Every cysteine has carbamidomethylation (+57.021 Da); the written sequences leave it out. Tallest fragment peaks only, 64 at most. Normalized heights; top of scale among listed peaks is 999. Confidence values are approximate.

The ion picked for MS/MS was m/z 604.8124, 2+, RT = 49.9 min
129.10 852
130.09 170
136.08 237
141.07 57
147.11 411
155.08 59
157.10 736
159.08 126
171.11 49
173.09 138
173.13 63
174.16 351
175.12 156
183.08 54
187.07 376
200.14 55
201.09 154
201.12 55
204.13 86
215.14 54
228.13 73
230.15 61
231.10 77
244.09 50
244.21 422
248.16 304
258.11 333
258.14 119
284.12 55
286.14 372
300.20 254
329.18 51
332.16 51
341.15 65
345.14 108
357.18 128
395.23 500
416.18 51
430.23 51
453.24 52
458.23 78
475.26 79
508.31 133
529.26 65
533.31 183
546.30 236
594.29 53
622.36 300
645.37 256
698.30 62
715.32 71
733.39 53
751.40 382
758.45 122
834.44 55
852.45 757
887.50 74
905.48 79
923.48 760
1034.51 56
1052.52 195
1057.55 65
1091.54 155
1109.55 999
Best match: VGEATENIFTK [very strong]
Molecular formula: C53H85N13O19
Monoisotopic mass: 1207.6085 Da
Precursor mass error: +1.5 ppm
Explained intensity: 75%
Backbone bonds with an ion: 10 of 10
Protein match: Ubiquitin-activating enzyme, putative (EHI_020270, C4M7T9)
Location: 500-510
Interpreted peaks: 129.10 a2, 130.09 y1-NH3, 147.11 y1, 155.08 int AT-H2O, 157.10 b2, 159.08 int GE-CO, 173.09 int AT, 183.08 int EA-H2O, 187.07 int GE, 200.14 int NI-CO, 201.09 int EA, 228.13 int NI, 230.15 y2-H2O, 231.10 int TE, 244.09 int EN, 248.16 y2, 258.11 int GEA, 258.14 a3, 286.14 b3, 329.18 a4, 345.14 int TEN, 357.18 b4, 395.23 y3, 416.18 int ATEN, 430.23 a5, 453.24 y8-H2O++, 458.23 b5, 508.31 y4, 622.36 y5, 733.39 y6-H2O, 751.40 y6, 834.44 y7-H2O, 852.45 y7, 905.48 y8-H2O, 923.48 y8, 1034.51 y9-H2O, 1052.52 y9, 1091.54 y10-H2O, 1109.55 y10

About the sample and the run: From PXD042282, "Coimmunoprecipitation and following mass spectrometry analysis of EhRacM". The biological source of the sample is Entamoeba histolytica HM-1:IMSS. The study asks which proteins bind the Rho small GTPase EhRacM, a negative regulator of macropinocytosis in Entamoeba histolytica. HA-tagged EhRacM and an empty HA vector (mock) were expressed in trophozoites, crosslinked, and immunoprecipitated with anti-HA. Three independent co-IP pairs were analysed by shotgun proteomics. Sample conditions: strain: HM-1:IMSS; material: trophozoites; genotype: empty vector (pEhEx-HA mock); treatment: DSP crosslinking; medium: BIS medium; extract: anti-HA co-immunoprecipitation eluate. The sample was digested using trypsin. Data acquired on Orbitrap Fusion Lumos.